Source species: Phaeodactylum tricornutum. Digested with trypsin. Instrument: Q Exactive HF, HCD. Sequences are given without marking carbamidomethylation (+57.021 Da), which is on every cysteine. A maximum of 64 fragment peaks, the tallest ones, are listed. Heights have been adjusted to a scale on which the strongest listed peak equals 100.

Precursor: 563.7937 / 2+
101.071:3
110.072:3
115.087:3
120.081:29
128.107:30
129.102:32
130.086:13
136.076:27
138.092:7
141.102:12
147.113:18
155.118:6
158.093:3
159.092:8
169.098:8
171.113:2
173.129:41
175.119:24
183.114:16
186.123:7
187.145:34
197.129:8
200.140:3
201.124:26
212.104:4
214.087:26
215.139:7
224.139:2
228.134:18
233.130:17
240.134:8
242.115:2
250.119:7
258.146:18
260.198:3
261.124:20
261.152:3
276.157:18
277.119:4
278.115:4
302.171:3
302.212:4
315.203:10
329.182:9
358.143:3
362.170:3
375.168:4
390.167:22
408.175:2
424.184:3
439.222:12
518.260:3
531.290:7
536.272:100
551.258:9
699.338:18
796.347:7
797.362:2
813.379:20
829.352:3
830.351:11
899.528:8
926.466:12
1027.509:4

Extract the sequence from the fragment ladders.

The precursor has m/z 563.7937 and charge 2+, which gives a neutral mass of 1125.573 Da.

y ions read from the C-terminal end; the starting point is water plus a proton (19.018):
y1 147.113: +128.095 = K
y2 276.157: +129.044 = E
y3 439.222: +163.065 = Y
y4 536.272: +97.050 = P
y5 699.338: +163.066 = Y
y6 813.379: +114.041 = N
y7 926.466: +113.087 = L/I
y8 1027.509: +101.043 = T
The whole peptide (MH+) lies 99.07 above the last y ion, matching V

For the matched peptide, VTINYPYEK, the calculated mass is 1125.571 Da. These steps cannot tell L from I.

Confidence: 99%
Fragment assignments:
m/z 147.113: y1
m/z 276.157: y2
m/z 439.222: y3
m/z 536.272: y4
m/z 699.338: y5
m/z 813.379: y6
m/z 926.466: y7
m/z 1027.509: y8
m/z 201.124: b2
m/z 129.102: y1-H2O
m/z 130.086: y1-NH3
m/z 258.146: y2-H2O
m/z 518.260: y4-H2O
m/z 796.347: y6-NH3
m/z 183.114: b2-H2O
m/z 173.129: a2
m/z 187.145: internal TI-CO
m/z 197.129: internal TI-H2O
m/z 200.140: internal IN-CO
m/z 215.139: internal TI
m/z 228.134: internal IN
m/z 233.130: internal YP-CO
m/z 250.119: internal NY-CO
m/z 261.124: internal YP
m/z 278.115: internal NY
m/z 329.182: internal TIN
m/z 375.168: internal NYP
m/z 390.167: internal PYE
m/z 424.184: internal YPY
m/z 136.076: imm(Y)